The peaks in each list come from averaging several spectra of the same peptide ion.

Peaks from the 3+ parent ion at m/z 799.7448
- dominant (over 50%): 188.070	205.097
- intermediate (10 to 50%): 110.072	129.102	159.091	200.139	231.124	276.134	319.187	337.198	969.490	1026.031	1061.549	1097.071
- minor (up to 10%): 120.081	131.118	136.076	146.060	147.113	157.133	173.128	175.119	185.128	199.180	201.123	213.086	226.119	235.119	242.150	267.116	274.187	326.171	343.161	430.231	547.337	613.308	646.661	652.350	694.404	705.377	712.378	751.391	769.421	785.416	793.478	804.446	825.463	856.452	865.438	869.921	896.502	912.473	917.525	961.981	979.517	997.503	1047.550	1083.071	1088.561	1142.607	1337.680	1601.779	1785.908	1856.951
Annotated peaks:
- 110.072: immonium H
- 120.081: immonium F
- 157.133: int IA-CO
- 159.091: immonium W
- 173.128: int VT-CO
- 185.128: int IA
- 200.139: b2
- 201.123: int VT
- 205.097: y1
- 235.119: int HP
- 276.134: y2
- 319.187: b3-H2O
- 337.198: b3
- 547.337: b5
- 694.404: b6
- 793.478: b7
- 969.490: b17(2+)
- 1026.031: b18(2+)
- 1061.549: b19(2+)
- 1088.561: b20-NH3(2+)
- 1097.071: b20(2+)
- 1337.680: b12
Candidate: AKHPLFVTNVDDTRLDDIAAW
ID confidence: near certain
Alternative assignments: none
Matched intensity: 50% | Taxon: Escherichia coli | Stretches of unproven order: A1-K2, P4-L5, T8-D12, T13-D17

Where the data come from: organism=Escherichia coli. MS2 fragmentation method: HCD.